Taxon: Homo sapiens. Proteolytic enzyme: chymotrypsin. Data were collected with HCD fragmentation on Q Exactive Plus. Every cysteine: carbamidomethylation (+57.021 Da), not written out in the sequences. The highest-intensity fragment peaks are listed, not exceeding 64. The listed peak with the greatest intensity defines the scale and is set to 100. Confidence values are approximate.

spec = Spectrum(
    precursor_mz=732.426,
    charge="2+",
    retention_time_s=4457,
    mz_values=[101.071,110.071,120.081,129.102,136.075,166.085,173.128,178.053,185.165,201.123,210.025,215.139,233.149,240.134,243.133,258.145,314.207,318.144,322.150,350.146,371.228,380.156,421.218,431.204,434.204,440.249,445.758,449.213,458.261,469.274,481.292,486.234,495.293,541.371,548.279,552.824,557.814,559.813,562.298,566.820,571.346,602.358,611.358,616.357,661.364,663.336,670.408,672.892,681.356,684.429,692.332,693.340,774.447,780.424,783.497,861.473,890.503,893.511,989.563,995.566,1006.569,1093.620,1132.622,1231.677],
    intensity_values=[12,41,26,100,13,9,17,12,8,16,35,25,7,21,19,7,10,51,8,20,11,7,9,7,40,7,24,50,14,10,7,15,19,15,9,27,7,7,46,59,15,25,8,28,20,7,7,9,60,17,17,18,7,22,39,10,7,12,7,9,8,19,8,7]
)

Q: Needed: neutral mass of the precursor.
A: The neutral mass is 1462.837 Da, from (m/z − 1.00728) × 2.

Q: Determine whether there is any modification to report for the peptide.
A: The answer is no.

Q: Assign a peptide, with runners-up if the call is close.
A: IEKSLLVPDHVIT
Assignment confidence: secure, 99%
Also possible: nothing close

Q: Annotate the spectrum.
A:
y2	233.15
y4	469.27
y6	681.36
y7	780.42
y8	893.51
y10	1093.62
y11^2	611.36
b2	243.13
b3	371.23
b4	458.26
b5	571.35
b6	684.43
b7	783.50
b9	995.57
b10	1132.62
b10^2	566.82
b11^2	616.36
b12^2	672.89
y3-H2O	314.21
y6-H2O	663.34
y11-H2O^2	602.36
b4-H2O	440.25
b10-H2O^2	557.81
a2	215.14
internal-PDH	350.15
internal-VPDH	449.21
internal-PDHVI	562.30
immonium H	110.07

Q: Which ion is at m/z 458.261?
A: The signal at m/z 458.261 is annotated b4: the first 4 residues (IEKS), charge 1+.